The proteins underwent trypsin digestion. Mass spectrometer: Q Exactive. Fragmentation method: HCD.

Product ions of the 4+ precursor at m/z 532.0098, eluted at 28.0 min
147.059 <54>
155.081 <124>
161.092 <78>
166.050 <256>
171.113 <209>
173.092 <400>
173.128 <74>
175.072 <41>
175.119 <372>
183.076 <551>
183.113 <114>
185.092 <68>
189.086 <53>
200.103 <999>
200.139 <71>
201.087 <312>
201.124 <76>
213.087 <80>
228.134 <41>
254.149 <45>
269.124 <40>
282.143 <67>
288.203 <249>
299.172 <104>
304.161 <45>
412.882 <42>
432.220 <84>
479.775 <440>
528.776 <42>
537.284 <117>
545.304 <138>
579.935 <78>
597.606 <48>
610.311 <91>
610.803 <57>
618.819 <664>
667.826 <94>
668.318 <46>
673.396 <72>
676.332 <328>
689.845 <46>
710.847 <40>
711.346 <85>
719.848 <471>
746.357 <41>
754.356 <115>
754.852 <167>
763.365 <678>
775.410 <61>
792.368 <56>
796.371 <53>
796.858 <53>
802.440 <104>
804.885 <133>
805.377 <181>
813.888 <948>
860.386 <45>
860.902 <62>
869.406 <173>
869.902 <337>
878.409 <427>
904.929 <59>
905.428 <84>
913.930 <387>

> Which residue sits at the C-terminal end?
Arginine [R].

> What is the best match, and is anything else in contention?
AQVAETSSDYDREKLQER
Certainty: confident

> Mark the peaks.
y1 175.119
y2 304.161
y3 432.220
y4 545.304
y5 673.396
y6 802.440
y7++ 479.775
y8++ 537.284
y9++ 618.819
y9+++ 412.882
y10++ 676.332
y11++ 719.848
y12++ 763.365
y13++ 813.888
y14++ 878.409
y15++ 913.930
b2 200.103
b3 299.172
y8-NH3++ 528.776
y9-NH3++ 610.311
y10-NH3++ 667.826
y11-H2O++ 710.847
y12-H2O++ 754.356
y12-NH3++ 754.852
y13-H2O++ 804.885
y13-NH3++ 805.377
y14-H2O++ 869.406
y14-NH3++ 869.902
y15-H2O++ 904.929
b2-NH3 183.076
b3-NH3 282.143
int. TS-CO 161.092
int. VA 171.113
int. AE-CO 173.092
int. SS 175.072
int. TS 189.086
int. QV-CO 200.139
int. AE 201.087
int. QV 228.134
y15-H2O++ isotope 905.428

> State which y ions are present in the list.
y1, y2, y3, y4, y5, y6, y7, y8, y9, y10, y11, y12, y13, y14 and y15.

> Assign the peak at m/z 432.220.
m/z 432.220 corresponds to y3, i.e. the last 3 residues (QER), charge 1+.